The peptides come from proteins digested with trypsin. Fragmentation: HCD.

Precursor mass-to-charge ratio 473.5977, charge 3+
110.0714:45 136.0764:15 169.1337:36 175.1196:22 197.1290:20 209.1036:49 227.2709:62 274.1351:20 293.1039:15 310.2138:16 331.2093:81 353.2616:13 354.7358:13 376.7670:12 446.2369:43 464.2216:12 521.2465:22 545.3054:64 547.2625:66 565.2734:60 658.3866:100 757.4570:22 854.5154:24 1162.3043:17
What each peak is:
imm(H): 110.0714
PV-CO internal: 169.1337
y1: 175.1196
PV internal: 197.1290
b2: 209.1036
b6-H2O++: 274.1351
PVL internal: 310.2138
y3: 331.2093
y4: 446.2369
b5: 464.2216
y5: 545.3054
b6-H2O: 547.2625
b6: 565.2734
y6: 658.3866
y7: 757.4570
y8: 854.5154
Best match: HAPTGTPVLVDGVR
P(correct): 99%
Other candidates: none
Mods: none
Chemical formula: C62H103N19O19
Calculated monoisotopic mass: 1417.7678 Da
Mass error: +2.5 ppm
Explained intensity: 80%
Cleavages seen: 9 of 13
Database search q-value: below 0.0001
Residues whose order the peaks leave open: H1-A2, P3-G5, G12-V13